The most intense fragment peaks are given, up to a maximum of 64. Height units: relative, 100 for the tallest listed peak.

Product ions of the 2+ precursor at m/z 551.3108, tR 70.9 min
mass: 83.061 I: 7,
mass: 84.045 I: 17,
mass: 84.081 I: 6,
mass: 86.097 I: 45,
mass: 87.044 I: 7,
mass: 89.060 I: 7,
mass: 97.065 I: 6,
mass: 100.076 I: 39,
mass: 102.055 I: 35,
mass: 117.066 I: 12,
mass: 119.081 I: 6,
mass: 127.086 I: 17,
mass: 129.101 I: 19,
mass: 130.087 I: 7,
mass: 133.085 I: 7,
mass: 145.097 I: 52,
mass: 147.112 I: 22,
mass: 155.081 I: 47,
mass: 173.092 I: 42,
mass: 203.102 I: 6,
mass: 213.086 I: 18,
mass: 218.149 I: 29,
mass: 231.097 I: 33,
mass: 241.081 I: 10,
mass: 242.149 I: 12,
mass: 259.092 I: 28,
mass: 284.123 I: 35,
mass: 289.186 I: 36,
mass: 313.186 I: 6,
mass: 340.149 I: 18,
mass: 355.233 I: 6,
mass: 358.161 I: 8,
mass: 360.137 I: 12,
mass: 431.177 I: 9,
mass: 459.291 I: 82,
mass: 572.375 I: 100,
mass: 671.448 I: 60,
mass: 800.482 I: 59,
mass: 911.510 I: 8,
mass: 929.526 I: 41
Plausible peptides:
1) ATEEVLGLAAK | 0.99
Intensity explained: 89%
Observed mass: 1100.607 Da
Order not fixed by the main ion series: A1-T2, G7-L8
Peak labels: 84.045 imm. E-18, 84.081 imm. K-17, 86.097 imm. L/I, 102.055 imm. E, 129.101 y1-18, 130.087 y1-17, 145.097 a2, 147.112 y1, 155.081 b2-18, 173.092 b2, 203.102 int(TE-28), 213.086 int(TE-18), 218.149 y2, 231.097 int(TE), 241.081 int(EE-18), 242.149 int(GLA), 259.092 int(EE), 284.123 b3-18, 289.186 y3, 313.186 int(GLAA), 340.149 int(EEV-18), 355.233 int(LGLA), 358.161 int(EEV), 360.137 int(TEE), 431.177 b4, 459.291 y5, 572.375 y6, 671.448 y7, 800.482 y8, 911.510 y9-18, 929.526 y9

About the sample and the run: Organism(s): Chlamydomonas reinhardtii. Recorded for this sample: material: soluble secretome of mating gametes; extract: SDS-PAGE gel slice, tryptic digest. Digestion protease: trypsin. The instrument used was Orbitrap Fusion.